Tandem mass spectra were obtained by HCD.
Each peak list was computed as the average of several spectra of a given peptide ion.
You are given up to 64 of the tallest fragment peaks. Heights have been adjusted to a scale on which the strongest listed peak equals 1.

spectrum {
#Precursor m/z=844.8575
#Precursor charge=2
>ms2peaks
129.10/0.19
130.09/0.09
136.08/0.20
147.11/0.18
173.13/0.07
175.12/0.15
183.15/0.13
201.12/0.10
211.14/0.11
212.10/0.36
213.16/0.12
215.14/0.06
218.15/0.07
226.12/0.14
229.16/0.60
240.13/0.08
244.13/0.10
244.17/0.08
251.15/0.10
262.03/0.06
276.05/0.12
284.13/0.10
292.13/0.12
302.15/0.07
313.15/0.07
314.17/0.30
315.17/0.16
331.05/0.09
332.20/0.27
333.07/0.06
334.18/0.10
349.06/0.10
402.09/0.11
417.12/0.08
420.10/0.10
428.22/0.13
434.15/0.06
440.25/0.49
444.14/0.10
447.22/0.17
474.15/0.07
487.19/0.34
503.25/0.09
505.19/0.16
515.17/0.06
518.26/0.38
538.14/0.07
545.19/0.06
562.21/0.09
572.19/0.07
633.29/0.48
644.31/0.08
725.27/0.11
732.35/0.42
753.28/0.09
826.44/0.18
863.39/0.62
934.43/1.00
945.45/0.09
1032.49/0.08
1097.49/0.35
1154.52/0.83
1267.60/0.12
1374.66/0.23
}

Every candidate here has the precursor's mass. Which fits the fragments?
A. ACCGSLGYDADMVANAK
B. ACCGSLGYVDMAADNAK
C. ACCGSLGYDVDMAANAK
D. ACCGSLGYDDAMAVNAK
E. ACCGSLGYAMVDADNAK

E, i.e. ACCGSLGYAMVDADNAK. Matching b and y ions: 7 for A, 9 for B, 7 for C, 7 for D and 12 for E.

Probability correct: 99%
Peak annotations: 934.43 [y9], 1154.52 [y11], 863.39 [y8], 633.29 [y6], 732.35 [y7], 518.26 [y5], 1097.49 [y10], 332.20 [y3], 136.08 [imm(Y)], 129.10 [y1-H2O], 147.11 [y1], 447.22 [y4], 315.17 [y3-NH3], 292.13 [int GYA], 1267.60 [y12], 201.12 [y2-NH3], 334.18 [int LGY], 130.09 [y1-NH3], 218.15 [y2], 302.15 [int AMV]